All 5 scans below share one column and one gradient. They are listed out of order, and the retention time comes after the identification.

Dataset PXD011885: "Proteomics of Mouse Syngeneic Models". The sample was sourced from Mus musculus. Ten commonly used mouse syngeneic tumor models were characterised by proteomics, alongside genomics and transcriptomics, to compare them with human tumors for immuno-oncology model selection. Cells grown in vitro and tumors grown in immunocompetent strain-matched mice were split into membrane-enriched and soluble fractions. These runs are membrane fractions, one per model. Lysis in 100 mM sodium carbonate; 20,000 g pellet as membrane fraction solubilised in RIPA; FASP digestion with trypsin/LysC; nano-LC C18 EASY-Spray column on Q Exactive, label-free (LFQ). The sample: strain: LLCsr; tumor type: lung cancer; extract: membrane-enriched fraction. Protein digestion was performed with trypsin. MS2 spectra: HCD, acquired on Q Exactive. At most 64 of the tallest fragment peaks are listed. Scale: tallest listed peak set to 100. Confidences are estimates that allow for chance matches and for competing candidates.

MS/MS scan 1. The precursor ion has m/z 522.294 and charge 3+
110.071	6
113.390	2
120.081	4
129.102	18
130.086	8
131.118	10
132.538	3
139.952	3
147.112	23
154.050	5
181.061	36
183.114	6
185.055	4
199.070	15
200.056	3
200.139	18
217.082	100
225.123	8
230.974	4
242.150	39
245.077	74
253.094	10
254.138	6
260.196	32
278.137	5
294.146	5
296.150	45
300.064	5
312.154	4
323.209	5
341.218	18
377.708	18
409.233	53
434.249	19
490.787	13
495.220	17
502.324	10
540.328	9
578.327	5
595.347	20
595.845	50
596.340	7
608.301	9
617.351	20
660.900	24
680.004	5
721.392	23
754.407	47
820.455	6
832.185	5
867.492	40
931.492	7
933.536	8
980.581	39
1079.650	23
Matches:
1. DELQVLLHDLELK: 99%
Labelled peaks: a2 = 217.08; b2 = 245.08; y10-NH3++ = 595.85; y6 = 754.41; y7 = 867.49; int(LQ) = 242.15; y8 = 980.58; y2 = 260.20; y11++ = 660.90; y9 = 1079.65; y1 = 147.11; y5 = 617.35; y10-H2O++ = 595.35; y7++ = 434.25; int(LQV) = 341.22; y6++ = 377.71; y1-H2O = 129.10; int(HDLE) = 495.22; y8++ = 490.79; y4 = 502.32; int(HD) = 253.09; y9++ = 540.33; y1-NH3 = 130.09; b8-NH3 = 931.49; H immonium = 110.07
RT: 132.5 min

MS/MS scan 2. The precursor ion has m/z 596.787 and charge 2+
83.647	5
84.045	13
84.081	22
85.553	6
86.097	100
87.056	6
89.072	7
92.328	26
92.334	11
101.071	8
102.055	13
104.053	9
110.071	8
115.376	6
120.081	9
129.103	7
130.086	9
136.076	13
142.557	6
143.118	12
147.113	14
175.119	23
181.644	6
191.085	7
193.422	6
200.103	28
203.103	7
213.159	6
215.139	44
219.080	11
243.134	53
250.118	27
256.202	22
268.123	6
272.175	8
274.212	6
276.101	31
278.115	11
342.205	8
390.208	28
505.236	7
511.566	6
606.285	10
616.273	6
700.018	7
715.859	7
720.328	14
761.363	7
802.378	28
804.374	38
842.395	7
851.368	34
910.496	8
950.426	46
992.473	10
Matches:
1. IEVMNTDGTGR: 99%
Labelled peaks: L/I immonium = 86.10; b2 = 243.13; a2 = 215.14; y8 = 851.37; y4 = 390.21; y1 = 175.12; y7 = 720.33; E immonium = 102.06; E-H2O immonium = 84.05; y6 = 606.29; M immonium = 104.05; b3 = 342.21; y5 = 505.24; N immonium = 87.06
RT: 51.8 min

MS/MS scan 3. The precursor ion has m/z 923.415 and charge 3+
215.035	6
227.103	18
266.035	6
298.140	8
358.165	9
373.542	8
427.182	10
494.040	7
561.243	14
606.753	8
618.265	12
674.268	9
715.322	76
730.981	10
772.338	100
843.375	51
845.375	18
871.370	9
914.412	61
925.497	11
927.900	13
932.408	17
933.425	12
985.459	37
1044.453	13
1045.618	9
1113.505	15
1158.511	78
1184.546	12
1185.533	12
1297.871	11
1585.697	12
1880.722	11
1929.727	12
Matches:
1. RFSFC(cam)FSPEPEAEAQAAAGPGPC(cam)ER: 99%
Labelled peaks: y7 = 772.34; b9 = 1158.51; y6 = 715.32; y9 = 914.41; y8 = 843.38; y10 = 985.46; int(PE) = 227.10; b6 = 845.38; b7 = 932.41; y11 = 1113.51; y4 = 561.24; b16++ = 927.90; y12 = 1184.55; y5 = 618.27; int(EPEA) = 427.18; y6++ = 358.17; int(PEA) = 298.14
RT: 95.0 min

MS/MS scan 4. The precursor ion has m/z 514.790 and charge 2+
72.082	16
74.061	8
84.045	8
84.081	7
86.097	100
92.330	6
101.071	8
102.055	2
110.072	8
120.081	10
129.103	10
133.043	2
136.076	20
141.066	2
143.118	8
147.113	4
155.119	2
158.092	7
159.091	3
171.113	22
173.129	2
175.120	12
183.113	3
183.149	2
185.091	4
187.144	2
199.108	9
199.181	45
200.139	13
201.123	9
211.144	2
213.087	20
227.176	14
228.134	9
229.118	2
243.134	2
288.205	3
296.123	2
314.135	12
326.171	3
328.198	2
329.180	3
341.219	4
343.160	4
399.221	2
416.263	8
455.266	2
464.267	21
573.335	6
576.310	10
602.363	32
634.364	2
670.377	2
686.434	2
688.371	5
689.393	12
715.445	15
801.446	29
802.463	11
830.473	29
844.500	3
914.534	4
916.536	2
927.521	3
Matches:
1. TPDLSVQLR: 99%
Labelled peaks: L/I immonium = 86.10; y5 = 602.36; y7 = 830.47; a2 = 171.11; y8++ = 464.27; int(PD) = 213.09; V immonium = 72.08; y6 = 715.45; int(VQ-CO) = 200.14; b3 = 314.14; y1 = 175.12; b2 = 199.11; int(LS) = 201.12; int(VQ) = 228.13; y3 = 416.26; a1 = 74.06; Q-NH3 immonium = 84.05; Q immonium = 101.07; y1-NH3 = 158.09; int(PD-CO) = 185.09; int(VQL) = 341.22; int(PDL) = 326.17; int(LS-H2O) = 183.11; y8 = 927.52; y2 = 288.21; int(DL) = 229.12; int(LS-CO) = 173.13; b3-H2O = 296.12; y8-H2O++ = 455.27
RT: 70.4 min

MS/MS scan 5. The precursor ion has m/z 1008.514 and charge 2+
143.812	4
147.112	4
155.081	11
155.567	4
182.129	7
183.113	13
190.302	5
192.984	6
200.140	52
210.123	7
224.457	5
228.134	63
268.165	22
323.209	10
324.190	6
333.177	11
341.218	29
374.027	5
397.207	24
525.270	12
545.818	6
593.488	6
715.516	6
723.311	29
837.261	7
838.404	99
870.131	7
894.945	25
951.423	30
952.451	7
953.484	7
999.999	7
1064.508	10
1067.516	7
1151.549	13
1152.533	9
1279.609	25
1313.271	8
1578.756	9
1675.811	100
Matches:
1. QVIPGLEQSLLDMC(cam)VGEK: 99%
Labelled peaks: y15 = 1675.81; y15++ = 838.40; b2 = 228.13; a2 = 200.14; y8 = 951.42; b3 = 341.22; y6 = 723.31; y16++ = 894.95; y11 = 1279.61; int(PGLE) = 397.21; int(IPG) = 268.17; y10 = 1151.55; int(PGLEQ) = 525.27; y3 = 333.18; int(PG) = 155.08; b3-H2O = 323.21; y9 = 1064.51; y14 = 1578.76; b2-H2O = 210.12; precursor-NH3++ = 1000.00; b3-NH3 = 324.19; y1 = 147.11
RT: 120.2 min